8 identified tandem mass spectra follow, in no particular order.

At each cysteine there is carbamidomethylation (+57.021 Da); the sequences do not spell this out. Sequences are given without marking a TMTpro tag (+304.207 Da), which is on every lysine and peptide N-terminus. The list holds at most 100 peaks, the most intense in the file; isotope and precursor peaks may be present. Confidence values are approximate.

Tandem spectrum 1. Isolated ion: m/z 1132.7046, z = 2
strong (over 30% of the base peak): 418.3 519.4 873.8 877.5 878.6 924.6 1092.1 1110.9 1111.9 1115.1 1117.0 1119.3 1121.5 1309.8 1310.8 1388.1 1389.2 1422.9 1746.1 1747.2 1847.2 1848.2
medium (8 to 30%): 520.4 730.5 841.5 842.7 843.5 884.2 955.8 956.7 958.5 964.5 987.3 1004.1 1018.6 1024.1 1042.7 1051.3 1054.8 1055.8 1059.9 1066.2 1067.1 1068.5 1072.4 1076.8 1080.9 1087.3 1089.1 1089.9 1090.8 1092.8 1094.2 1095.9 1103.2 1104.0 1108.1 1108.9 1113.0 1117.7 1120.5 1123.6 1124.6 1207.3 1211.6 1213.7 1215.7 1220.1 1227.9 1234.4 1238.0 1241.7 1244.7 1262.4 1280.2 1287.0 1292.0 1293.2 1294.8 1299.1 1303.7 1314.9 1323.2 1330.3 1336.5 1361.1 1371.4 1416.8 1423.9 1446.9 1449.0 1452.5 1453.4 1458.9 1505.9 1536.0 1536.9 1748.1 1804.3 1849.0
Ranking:
#1 LTPLILKPFGNSISR - fairly confident
Modifications: only the fixed ones
Elemental formula: C93[13C]14H180N22[15N]4O26
Precursor neutral mass: 2263.395 Da
Explained peaks:
b(1) 418.3
b(2) 519.4
b(5) 842.7
b(5) iso1 843.5
y(13)^2 873.8
y(8) 877.5
y(8) iso1 878.6
b(6) 955.8
b(6) iso1 956.7
y(9) 1309.8
y(9) iso1 1310.8
b(7) 1388.1
b(7) iso1 1389.2
y(10) 1422.9
y(10) iso1 1423.9
y(11) 1536.0
y(13) 1746.1
y(13) iso1 1747.2
y(14) 1847.2
y(14) iso1 1848.2

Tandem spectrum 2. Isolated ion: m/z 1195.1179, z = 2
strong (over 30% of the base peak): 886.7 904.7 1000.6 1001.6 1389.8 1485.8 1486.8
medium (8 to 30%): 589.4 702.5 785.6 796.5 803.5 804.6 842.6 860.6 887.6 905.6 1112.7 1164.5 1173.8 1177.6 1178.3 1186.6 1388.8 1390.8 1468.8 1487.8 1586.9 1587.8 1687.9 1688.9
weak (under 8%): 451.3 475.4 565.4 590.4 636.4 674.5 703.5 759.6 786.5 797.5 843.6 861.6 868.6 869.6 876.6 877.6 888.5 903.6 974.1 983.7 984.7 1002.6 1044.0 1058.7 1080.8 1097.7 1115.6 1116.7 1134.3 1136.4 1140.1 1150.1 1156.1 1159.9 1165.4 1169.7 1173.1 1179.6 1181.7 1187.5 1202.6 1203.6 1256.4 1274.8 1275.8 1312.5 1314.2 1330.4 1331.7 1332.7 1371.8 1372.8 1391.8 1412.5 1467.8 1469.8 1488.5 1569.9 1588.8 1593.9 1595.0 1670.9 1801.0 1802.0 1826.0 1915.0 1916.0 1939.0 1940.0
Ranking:
#1 GLNLTTPGESDGFCANK - confident
Modifications: only the fixed ones
Elemental formula: C90[13C]14H167N23[15N]4O34S
Precursor neutral mass: 2388.221 Da
Explained peaks:
y(1) 451.3
b(2) 475.4
y(2) 565.4
b(3) 589.4
b(3) iso1 590.4
y(3) 636.4
a(4) 674.5
b(4) 702.5
b(4) iso1 703.5
b(5)-18 785.6
y(4) 796.5
y(4) iso1 797.5
b(5) 803.5
b(5) iso1 804.6
a(6) 876.6
b(6)-18 886.7
b(6) 904.7
b(6) iso1 905.6
b(7)-18 983.7
y(6) 1000.6
b(8) 1058.7
y(7)-18 1097.7
y(7) 1115.6
y(7) iso1 1116.7
b(9)-18 1169.7
y(8) 1202.6
y(8) iso1 1203.6
b(10) 1274.8
b(10) iso1 1275.8
y(9) 1331.7
y(10) 1388.8
b(11) 1389.8
b(11) iso1 1390.8
y(11)-18 1467.8
y(11)-17 1468.8
y(11)-17 iso1 1469.8
y(11) 1485.8
y(11) iso1 1486.8
y(12)-17 1569.9
y(12) 1586.9
y(12) iso1 1587.8
b(13) 1593.9
y(13)-17 1670.9
y(13) 1687.9
y(13) iso1 1688.9
y(14) 1801.0
y(14) iso1 1802.0
y(15) 1915.0
y(15) iso1 1916.0
b(16) 1939.0
b(16) iso1 1940.0

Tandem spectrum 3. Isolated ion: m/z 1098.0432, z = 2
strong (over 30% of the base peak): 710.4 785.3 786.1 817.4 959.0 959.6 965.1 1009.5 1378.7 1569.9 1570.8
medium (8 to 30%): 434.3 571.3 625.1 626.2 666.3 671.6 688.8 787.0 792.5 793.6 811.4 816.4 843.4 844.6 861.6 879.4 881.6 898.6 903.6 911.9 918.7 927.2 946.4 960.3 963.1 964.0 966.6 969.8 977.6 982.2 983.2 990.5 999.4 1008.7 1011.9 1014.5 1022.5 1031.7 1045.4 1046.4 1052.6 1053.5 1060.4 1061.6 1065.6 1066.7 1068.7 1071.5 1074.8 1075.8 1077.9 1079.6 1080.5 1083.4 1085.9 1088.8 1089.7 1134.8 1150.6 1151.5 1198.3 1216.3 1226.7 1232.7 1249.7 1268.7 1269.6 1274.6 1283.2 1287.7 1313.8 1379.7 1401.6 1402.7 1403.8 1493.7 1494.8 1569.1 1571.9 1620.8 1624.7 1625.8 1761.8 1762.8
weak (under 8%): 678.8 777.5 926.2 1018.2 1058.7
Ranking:
#1 EHMDEVCSSQLLTSVR - confident
Modifications: only the fixed ones
Elemental formula: C84[13C]7H152N24[15N]2O32S2
Precursor neutral mass: 2194.072 Da
Explained peaks:
b(1) 434.3
b(2) 571.3
y(7) 816.4
b(4) 817.4
y(15)^2 881.6
y(8) 903.6
b(5) 946.4
y(9) 990.5
b(6) 1045.4
b(6) iso1 1046.4
y(10) 1150.6
y(10) iso1 1151.5
y(11) 1249.7
b(8)-18 1274.6
y(12) 1378.7
y(13) 1493.7
y(13) iso1 1494.8
b(11) 1620.8
y(14) 1624.7
y(14) iso1 1625.8
y(15) 1761.8
y(15) iso1 1762.8

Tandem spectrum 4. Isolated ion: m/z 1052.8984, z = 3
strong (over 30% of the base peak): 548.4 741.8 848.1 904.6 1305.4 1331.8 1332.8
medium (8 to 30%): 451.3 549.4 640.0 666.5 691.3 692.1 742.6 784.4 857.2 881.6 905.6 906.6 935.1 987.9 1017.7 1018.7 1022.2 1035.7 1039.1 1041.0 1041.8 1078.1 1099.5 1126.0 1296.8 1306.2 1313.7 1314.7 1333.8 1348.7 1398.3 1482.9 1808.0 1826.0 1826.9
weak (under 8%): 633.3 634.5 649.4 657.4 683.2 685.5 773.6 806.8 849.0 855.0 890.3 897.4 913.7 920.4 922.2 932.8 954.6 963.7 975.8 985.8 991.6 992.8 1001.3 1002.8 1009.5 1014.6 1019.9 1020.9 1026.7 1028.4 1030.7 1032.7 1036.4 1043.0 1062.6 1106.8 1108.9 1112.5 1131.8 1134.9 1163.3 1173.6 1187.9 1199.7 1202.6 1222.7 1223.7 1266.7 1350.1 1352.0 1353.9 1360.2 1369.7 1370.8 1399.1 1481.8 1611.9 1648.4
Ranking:
#1 VLQQFAACFLETLPAQEEQTPK - confident
Modifications: only the fixed ones
Elemental formula: C130[13C]14H228N30[15N]4O42S
Precursor neutral mass: 3155.673 Da
Explained peaks:
y(1) 451.3
y(2) 548.4
y(2) iso1 549.4
y(3) 649.4
y(9)^2 666.5
b(10)^2 741.8
b(12)-18^2 848.1
b(12)^2 857.2
b(13)-18^2 904.6
b(13)^2 913.7
b(5) 920.4
b(6) 991.6
y(6) 1035.7
y(15)-18^2 1039.1
b(7) 1062.6
b(17)^2 1126.0
b(8) 1222.7
b(20)^2 1305.4
y(9)-18 1313.7
y(9)-18 iso1 1314.7
y(9) 1331.8
y(9) iso1 1332.8
b(21)^2 1353.9
b(9) 1369.7
b(9) iso1 1370.8
b(10) 1482.9
b(11) 1611.9
b(13)-18 1808.0
b(13) 1826.0
b(13) iso1 1826.9

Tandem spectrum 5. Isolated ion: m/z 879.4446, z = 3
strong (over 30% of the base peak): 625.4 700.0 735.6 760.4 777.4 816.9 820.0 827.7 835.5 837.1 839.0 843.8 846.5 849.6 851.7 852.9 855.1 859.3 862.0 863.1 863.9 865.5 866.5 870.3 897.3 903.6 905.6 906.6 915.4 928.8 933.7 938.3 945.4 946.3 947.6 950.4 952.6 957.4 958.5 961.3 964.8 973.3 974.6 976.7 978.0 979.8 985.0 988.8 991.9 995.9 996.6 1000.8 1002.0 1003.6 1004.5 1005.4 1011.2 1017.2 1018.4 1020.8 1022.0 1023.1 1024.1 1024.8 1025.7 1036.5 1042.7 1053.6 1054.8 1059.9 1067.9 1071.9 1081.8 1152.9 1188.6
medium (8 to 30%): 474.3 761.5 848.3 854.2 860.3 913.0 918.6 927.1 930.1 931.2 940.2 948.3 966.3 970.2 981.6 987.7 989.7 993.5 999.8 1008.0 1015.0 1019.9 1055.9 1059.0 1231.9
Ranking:
#1 NYSGLIDSLMAYVQNCVAASR - fairly confident
Modifications: only the fixed ones
Elemental formula: C107[13C]7H183N29[15N]2O36S2
Precursor neutral mass: 2635.312 Da
Explained peaks:
b(10)^2 700.0
b(11)^2 735.6
y(7) 777.4
b(13)^2 866.5
y(8) 905.6
y(8) iso1 906.6
b(6) 952.6
b(15)^2 987.7
b(18)^2 1152.9
b(20)^2 1231.9

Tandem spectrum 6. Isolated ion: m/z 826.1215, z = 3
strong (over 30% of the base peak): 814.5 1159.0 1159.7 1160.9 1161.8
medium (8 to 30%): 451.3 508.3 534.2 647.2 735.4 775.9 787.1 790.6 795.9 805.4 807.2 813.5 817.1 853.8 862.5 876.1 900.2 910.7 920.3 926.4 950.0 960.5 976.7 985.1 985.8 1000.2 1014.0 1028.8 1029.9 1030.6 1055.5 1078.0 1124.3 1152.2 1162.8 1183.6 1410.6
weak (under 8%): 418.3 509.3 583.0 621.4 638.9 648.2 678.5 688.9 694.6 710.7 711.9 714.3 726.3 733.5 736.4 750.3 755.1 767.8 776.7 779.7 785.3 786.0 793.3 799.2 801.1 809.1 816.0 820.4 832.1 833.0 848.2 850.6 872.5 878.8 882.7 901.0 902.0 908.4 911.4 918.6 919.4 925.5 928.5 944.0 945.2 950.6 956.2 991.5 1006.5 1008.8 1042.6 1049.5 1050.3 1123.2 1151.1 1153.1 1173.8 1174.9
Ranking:
#1 IKGPCEQELSSFAVFR - confident
Modifications: only the fixed ones
Elemental formula: C99[13C]14H180N24[15N]4O31S
Precursor neutral mass: 2475.343 Da
Explained peaks:
b(1) 418.3
y(6) 726.3
b(8)^2 775.9
y(13)^2 785.3
y(7) 813.5
b(2) 850.6
b(10)^2 876.1
b(11)-18^2 910.7
y(8) 926.4
a(4) 976.7
b(13)^2 1028.8
y(15)^2 1029.9
y(9) 1055.5
b(14)^2 1078.0
y(10) 1183.6

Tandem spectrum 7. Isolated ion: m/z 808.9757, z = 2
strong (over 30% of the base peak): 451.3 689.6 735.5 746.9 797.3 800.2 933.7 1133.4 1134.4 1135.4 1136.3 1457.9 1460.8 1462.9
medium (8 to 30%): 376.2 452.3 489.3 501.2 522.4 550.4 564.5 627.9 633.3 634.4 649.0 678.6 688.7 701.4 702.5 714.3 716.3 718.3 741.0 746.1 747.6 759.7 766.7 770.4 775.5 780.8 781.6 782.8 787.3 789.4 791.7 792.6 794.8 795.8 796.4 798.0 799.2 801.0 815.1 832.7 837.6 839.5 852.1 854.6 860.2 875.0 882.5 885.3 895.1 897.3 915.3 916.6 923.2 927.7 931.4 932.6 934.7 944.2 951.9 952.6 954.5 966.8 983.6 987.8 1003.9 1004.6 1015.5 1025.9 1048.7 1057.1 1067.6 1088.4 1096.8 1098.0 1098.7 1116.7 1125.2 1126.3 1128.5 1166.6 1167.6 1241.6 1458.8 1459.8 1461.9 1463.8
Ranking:
#1 SEITFGQVK - fairly confident
Modifications: only the fixed ones
Elemental formula: C61[13C]14H123N13[15N]4O21
Precursor neutral mass: 1615.937 Da
Explained peaks:
y(1) 451.3
y(1) iso1 452.3
y(2) 550.4
b(3) 634.4
y(4) 735.5
parent-18^2 800.2
b(5) or y(5) 882.5
y(6) 983.6
b(7) 1067.6
y(7) 1096.8
b(8) 1166.6
b(8) iso1 1167.6

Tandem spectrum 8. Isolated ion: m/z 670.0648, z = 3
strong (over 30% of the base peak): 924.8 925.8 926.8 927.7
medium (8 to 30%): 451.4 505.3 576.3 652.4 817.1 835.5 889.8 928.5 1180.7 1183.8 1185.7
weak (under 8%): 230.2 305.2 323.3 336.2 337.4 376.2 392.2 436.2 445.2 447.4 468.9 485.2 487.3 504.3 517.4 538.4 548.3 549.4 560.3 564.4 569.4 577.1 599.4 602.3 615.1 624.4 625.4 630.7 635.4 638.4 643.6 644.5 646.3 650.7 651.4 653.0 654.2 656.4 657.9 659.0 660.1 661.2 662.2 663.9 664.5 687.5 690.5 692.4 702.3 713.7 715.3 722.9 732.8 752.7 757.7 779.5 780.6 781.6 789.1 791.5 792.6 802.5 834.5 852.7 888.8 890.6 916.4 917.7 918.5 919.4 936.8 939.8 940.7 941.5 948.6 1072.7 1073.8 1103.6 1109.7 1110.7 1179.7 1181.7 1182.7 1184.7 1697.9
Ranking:
#1 AAGFERPSPVQLK - fairly confident
Modifications: only the fixed ones
Elemental formula: C79[13C]14H152N20[15N]4O24
Precursor neutral mass: 2007.173 Da
Explained peaks:
b(1) 376.2
b(2) 447.4
y(1) 451.4
b(6)^2 468.9
b(3) 504.3
y(2) 564.4
y(8)^2 615.1
b(4) 651.4
y(3) 692.4
b(11)^2 722.9
b(12)^2 779.5
y(11)^2 781.6
y(12)^2 817.1
y(7) 1072.7
y(7) iso1 1073.8

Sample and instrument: The sample is from Homo sapiens. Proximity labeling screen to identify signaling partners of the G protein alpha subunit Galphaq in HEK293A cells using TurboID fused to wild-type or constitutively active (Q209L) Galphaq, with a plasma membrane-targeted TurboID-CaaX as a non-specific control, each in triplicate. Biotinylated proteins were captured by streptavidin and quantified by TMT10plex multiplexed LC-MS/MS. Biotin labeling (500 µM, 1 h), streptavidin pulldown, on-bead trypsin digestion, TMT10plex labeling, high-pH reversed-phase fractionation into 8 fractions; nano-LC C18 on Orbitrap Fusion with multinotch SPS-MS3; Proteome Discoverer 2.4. The sample: strain: HEK293A; material: cells; extract: streptavidin pulldown of biotinylated proteins; multiplexed conditions: Galphaq(Q209L)-TurboID, Galphaq(wild type)-TurboID, TurboID-CaaX control. Peptides were produced with trypsin as the protease. Instrument and fragmentation method: Orbitrap Fusion, CID. Expect fragment mass errors of up to 0.5 m/z.